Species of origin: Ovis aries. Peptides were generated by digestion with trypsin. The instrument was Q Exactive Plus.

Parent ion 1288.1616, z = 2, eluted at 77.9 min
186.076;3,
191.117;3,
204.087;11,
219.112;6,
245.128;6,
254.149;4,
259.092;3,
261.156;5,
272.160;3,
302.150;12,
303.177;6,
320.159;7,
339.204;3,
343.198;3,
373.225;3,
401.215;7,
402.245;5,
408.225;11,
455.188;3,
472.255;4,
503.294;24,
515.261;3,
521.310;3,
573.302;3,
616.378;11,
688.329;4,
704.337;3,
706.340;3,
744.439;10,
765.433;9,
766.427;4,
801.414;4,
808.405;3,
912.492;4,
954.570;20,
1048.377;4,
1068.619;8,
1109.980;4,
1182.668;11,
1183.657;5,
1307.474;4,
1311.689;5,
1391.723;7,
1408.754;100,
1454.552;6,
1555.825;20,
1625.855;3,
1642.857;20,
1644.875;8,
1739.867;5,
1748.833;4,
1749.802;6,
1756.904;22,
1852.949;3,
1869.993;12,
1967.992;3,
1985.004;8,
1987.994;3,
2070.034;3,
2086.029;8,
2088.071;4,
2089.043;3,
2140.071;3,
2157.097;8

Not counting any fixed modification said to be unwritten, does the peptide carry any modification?
Negative.

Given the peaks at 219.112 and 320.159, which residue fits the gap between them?
The separation is 101.047, consistent with threonine (T) at residue mass 101.048.

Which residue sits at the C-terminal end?
Arginine (R).

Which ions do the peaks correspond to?
191.117 [a2]; 219.112 [b2]; 245.128 [internal FP]; 254.149 [internal ATV-18]; 272.160 [internal ATV]; 302.150 [b3-18]; 303.177 [y2]; 320.159 [b3]; 339.204 [internal PIQ]; 343.198 [internal QIT]; 401.215 [b4-18]; 402.245 [y3]; 455.188 [internal PENN]; 472.255 [b5-18]; 503.294 [y4]; 573.302 [b6-18]; 616.378 [y5]; 688.329 [b7-18]; 706.340 [b7]; 744.439 [y6]; 801.414 [b8-18]; 954.570 [y8]; 1068.619 [y9]; 1182.668 [y10]; 1311.689 [y11]; 1391.723 [y12-17]; 1408.754 [y12]; 1555.825 [y13]; 1625.855 [y14-17]; 1642.857 [y14]; 1739.867 [y15-17]; 1756.904 [y15]; 1852.949 [y16-17]; 1869.993 [y16]; 1967.992 [y17-17]; 1985.004 [y17]; 2086.029 [y18]; 2140.071 [y19-17]; 2157.097 [y19]

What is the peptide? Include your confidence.
FATVATDLNSFPENNPIQITVQR 99%

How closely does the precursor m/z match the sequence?
Referenced to the computed m/z of 1288.1612, the error is +0.3 ppm.